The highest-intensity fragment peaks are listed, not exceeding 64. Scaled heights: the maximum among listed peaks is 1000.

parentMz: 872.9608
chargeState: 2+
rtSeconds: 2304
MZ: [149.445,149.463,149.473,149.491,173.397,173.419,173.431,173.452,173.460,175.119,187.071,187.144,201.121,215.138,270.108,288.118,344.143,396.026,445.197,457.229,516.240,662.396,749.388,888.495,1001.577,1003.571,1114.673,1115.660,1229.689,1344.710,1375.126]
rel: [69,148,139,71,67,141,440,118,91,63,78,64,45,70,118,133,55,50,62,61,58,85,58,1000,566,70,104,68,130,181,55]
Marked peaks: y1 (175.119) | b2 (187.071) | int(TL-CO) (187.144) | int(TL) (215.138) | b3-H2O (270.108) | b3 (288.118) | int(LDD) (344.143) | int(LDDI) (457.229) | y6 (662.396) | y8 (888.495) | y9 (1001.577) | y10 (1114.673) | y11 (1229.689) | y12 (1344.710)
Rank 1: GETLDDILPEAFAVVR, probability 99%
Mods: none | Chemical formula: C78H125N19O26 | Monoisotopic mass: 1743.9043 Da | Matched intensity: 61% | Cleavages seen: 9 of 15 | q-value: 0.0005 | Species: Clostridioides difficile | Observed mass: 1743.907 Da | Order not shown by the fragments: G1-E2, P9-E10, A11-V15

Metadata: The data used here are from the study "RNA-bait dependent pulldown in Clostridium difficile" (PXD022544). Sample species: Clostridioides difficile 630. Sample conditions: strain: 630; material: cell lysate; extract: RNA-bait pull-down eluate (streptavidin beads). Proteolysis: trypsin. The measurements used Orbitrap Fusion as the mass spectrometer and HCD for fragmentation.